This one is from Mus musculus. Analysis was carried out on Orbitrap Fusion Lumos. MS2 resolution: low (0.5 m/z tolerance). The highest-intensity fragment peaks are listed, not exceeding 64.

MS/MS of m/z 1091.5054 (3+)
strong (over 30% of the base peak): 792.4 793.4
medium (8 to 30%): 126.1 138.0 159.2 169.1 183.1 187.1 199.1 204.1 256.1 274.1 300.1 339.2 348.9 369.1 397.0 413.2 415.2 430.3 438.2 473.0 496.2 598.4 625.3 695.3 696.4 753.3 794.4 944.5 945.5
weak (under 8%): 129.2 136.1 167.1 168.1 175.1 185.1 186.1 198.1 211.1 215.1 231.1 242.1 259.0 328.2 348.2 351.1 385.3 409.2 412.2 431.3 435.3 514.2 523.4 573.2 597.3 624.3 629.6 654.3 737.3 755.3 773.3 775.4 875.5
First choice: no reliable match
Precursor neutral mass: 3271.494 Da